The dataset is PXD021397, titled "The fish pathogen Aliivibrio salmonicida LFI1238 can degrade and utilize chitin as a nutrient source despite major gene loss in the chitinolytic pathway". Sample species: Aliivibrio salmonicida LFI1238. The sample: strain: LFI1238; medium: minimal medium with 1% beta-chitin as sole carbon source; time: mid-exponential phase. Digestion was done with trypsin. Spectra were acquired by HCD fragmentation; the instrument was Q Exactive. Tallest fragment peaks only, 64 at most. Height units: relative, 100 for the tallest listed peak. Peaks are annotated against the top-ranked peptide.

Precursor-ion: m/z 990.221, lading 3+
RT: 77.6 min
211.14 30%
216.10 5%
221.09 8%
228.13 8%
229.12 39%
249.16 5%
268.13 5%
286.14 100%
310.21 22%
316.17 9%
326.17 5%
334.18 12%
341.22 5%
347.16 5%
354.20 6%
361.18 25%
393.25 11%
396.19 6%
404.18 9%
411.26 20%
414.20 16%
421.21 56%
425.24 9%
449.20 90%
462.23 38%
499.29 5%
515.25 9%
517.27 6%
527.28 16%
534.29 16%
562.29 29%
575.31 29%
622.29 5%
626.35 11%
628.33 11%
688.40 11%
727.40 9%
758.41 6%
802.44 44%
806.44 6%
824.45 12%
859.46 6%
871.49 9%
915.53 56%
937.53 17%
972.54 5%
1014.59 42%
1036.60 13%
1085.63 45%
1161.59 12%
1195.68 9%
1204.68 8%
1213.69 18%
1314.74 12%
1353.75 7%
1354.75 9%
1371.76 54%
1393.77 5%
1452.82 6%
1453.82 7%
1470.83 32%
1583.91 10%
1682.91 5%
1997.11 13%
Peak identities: y_3 +GER at 361.18 | y_4 +T at 462.23 | y_5 +L at 575.31 | y_6 +I at 688.40 | y_7 +N at 802.44 | y_8 +I at 915.53 | y_9 +V at 1014.59 | y_10 +A at 1085.63 | y_11 +Q at 1213.69 | y_12 +T at 1314.74 | y_13 +G at 1371.76 | y_14 +V at 1470.83 | y_15 +I at 1583.91 | y_19 at 1997.11 | b_2 +DL at 229.12 | b_3 +G at 286.14 | b_4 +Y at 449.20 | b_5 +I at 562.29 | b_8 +PLV at 871.49 | b_9 +T at 972.54 | y_9-NH3(2+) at 499.29 | y_11-H2O at 1195.68 | y_13-H2O at 1353.75 | y_14-H2O at 1452.82 | y_14-NH3(2+) at 727.40 | b_3-H2O at 268.13 | a_4 at 421.21 | a_5 at 534.29 | internal-IP at 211.14 | internal-SQ at 216.10 | internal-GY at 221.09 | internal-IN at 228.13 | internal-PLV at 310.21 | internal-LGY at 334.18 | internal-QIV at 341.22 | internal-PLVT at 411.26 | internal-PTSQ at 414.20 | internal-PTSQI at 527.28 | internal-PTSQIV at 626.35 | y_13-H2O+i at 1354.75 | y_14-H2O+i at 1453.82
Peptide candidates: {"DLGYIPLVTPTSQIVGTQAVINILTGER": "99%"}
Modifications: none
Elemental formula: C133H222N34O42
Calculated mass: 2967.6281 Da
Share of listed intensity explained: 84%
Bonds covered: 19 of 27
Protein's organism: Aliivibrio salmonicida
Measured neutral mass: 2967.641 Da